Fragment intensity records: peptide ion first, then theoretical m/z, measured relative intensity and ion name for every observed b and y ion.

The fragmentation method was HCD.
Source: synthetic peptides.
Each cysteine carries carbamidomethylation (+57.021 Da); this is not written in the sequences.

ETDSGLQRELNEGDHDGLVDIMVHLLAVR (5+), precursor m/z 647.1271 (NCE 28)
pic 175.119 intensité 286 <y1>
pic 231.098 intensité 192 <b2>
pic 274.187 intensité 74 <y2>
pic 345.224 intensité 299 <y3>
pic 346.124 intensité 29 <b3>
pic 354.729 intensité 1000 <y6++>
pic 404.264 intensité 401 <y7++>
pic 458.309 intensité 828 <y4>
pic 469.784 intensité 210 <y8++>
pic 526.326 intensité 850 <y9++>
pic 563.315 intensité 456 <y15+++>
pic 571.393 intensité 972 <y5>
pic 583.839 intensité 301 <y10++>
pic 601.658 intensité 60 <y16+++>
pic 620.665 intensité 413 <y17+++>
pic 633.374 intensité 186 <y11++>
pic 663.679 intensité 265 <y18+++>
pic 701.693 intensité 484 <y19+++>
pic 708.452 intensité 980 <y6>
pic 739.388 intensité 176 <y20+++>
pic 775.940 intensité 232 <y14++>
pic 782.402 intensité 113 <y21+++>
pic 807.520 intensité 387 <y7>
pic 844.469 intensité 69 <y15++>
pic 930.493 intensité 84 <y17++>
pic 938.560 intensité 195 <y8>
pic 1033.475 intensité 102 <b19++>
pic 1147.530 intensité 86 <b21++>
pic 1166.671 intensité 48 <y10>

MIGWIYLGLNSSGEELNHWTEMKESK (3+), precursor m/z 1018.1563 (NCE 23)
pic 147.113 intensité 154 <y1>
pic 245.132 intensité 402 <b2>
pic 302.153 intensité 277 <b3>
pic 488.233 intensité 667 <b4>
pic 601.317 intensité 310 <b5>
pic 764.380 intensité 201 <b6>
pic 852.413 intensité 155 <y7>
pic 877.464 intensité 212 <b7>
pic 946.428 intensité 205 <y16++>
pic 1059.992 intensité 218 <y18++>
pic 1088.502 intensité 971 <y19++>
pic 1145.044 intensité 283 <y20++>
pic 1226.576 intensité 1000 <y21++>
pic 1283.118 intensité 745 <y22++>
pic 1404.668 intensité 213 <y24++>

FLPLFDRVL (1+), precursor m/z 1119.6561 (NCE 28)
pic 358.213 intensité 159 <b3>
pic 387.271 intensité 1000 <y3>
pic 618.365 intensité 91 <b5>
pic 859.504 intensité 193 <y7>
pic 889.493 intensité 529 <b7>
pic 988.561 intensité 298 <b8>